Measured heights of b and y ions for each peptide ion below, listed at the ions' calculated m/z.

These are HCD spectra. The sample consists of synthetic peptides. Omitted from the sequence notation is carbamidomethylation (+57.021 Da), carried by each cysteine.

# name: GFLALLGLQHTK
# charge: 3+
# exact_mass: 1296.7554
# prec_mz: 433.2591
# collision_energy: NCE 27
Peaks
147.113=4 y1, 205.097=40 b2, 248.160=9 y2, 313.685=2 y5++, 318.181=13 b3,
342.195=8 y6++, 385.219=12 y3, 389.218=4 b4, 398.737=34 y7++, 455.279=31 y8++,
490.798=36 y9++, 502.302=2 b5, 513.278=12 y4, 547.340=28 y10++, 626.362=11 y5,
683.383=100 y6, 796.468=56 y7, 909.552=16 y8, 980.589=5 y9
$$$$

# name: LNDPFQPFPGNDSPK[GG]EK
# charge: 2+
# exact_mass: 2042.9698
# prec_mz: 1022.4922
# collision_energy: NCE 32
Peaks
228.134=4 b2, 343.161=20 b3, 440.214=8 b4, 518.293=3 y3, 543.265=9 y9++,
587.282=12 b5, 615.346=55 y4, 702.378=33 y5, 715.341=19 b6, 812.394=2 b7,
817.405=10 y6, 851.415=4 y14++, 931.448=5 y7, 959.462=3 b8, 988.469=10 y8,
1085.522=100 y9, 1232.591=13 y10, 1329.643=97 y11
$$$$

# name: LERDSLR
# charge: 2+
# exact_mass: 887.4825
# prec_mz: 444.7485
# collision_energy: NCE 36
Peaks
175.119=100 y1, 243.134=24 b2, 288.203=14 y2, 323.685=29 y5++, 375.235=55 y3,
388.206=3 y6++, 399.235=10 b3, 490.262=30 y4, 514.262=32 b4, 601.294=31 b5,
714.378=15 b6
$$$$